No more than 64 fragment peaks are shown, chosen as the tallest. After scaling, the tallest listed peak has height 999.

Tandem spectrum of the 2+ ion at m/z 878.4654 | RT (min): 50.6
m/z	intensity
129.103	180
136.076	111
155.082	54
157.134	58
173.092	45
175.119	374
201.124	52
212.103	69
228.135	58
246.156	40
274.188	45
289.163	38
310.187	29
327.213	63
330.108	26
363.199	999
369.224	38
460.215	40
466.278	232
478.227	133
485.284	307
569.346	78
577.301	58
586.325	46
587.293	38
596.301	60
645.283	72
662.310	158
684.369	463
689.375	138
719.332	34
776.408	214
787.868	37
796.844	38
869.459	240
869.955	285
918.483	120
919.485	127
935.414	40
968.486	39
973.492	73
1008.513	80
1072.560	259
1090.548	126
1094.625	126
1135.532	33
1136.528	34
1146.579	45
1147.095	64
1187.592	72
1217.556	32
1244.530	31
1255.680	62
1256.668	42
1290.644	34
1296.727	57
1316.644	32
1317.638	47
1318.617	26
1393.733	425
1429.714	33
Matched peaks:
175.12 y1
363.20 y3
478.23 y4
662.31 y6
973.49 y9
1072.56 y10
1187.59 y11
1316.64 y12
1429.71 y13
327.21 b3
569.35 b5
684.37 b6
1094.63 b10
1393.73 b13
460.22 y4-H2O
645.28 y6-NH3
310.19 b3-NH3
869.46 parent-H2O++
869.96 parent-NH3++
201.12 int VT
1317.64 y12 13C
Shortlist:
- IGRIEDVTPIPSDSTR, probability 99%
Precursor error: -0.0 ppm; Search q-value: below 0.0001; Protein: Small ribosomal subunit protein uS11 (Rps14, P62264); Position in protein: 126-141

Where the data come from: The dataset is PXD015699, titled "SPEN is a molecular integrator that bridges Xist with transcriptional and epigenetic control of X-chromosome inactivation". Taxonomy: Mus musculus. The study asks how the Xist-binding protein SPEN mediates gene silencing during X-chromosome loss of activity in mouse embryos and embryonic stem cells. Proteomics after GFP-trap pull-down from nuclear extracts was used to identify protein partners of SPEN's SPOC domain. Sample conditions: material: nuclear extract; extract: GFP-trap immunoprecipitate. Enzyme used for proteolysis: trypsin. MS instrument: Q Exactive HF-X | fragmentation: HCD.